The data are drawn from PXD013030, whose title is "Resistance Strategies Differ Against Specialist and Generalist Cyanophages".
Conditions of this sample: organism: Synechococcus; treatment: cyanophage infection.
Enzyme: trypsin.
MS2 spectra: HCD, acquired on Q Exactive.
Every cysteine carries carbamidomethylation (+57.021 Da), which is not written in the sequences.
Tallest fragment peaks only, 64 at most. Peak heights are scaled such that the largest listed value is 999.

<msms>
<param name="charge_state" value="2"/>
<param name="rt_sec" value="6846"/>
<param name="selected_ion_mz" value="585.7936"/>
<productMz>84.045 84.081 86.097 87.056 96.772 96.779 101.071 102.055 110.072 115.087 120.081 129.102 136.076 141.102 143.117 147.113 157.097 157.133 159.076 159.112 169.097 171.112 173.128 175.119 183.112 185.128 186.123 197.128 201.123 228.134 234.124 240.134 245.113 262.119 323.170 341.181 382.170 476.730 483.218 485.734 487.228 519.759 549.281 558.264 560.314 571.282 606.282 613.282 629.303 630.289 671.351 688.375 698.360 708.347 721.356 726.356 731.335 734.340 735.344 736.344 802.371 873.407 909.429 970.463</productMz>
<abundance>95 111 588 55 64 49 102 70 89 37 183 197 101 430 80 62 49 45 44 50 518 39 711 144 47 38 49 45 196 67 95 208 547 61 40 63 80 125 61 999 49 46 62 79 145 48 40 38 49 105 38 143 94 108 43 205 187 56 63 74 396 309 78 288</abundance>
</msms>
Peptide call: SIPAATFTHPE
How sure: 99%
Modified residues: none; Calculated monoisotopic mass: 1169.5717 Da; Bonds covered: 8 of 10; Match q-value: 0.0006; Measured neutral mass: 1169.573 Da; Specificity: one end was not made by the enzyme
Peak assignments: y2 at 245.113, y3 at 382.170, y4 at 483.218, y5 at 630.289, y6 at 731.335, y7 at 802.371, y8 at 873.407, y9 at 970.463, y9(2+) at 485.734, b2 at 201.123, y9-18(2+) at 476.730, b2-18 at 183.112, a2 at 173.128, int. PA-28 at 141.102, int. PA at 169.097, int. PAA at 240.134, int. PAAT at 341.181, int. TFTH at 487.228, imm. E-18 at 84.045, imm. L/I at 86.097, imm. E at 102.055, imm. H at 110.072, imm. F at 120.081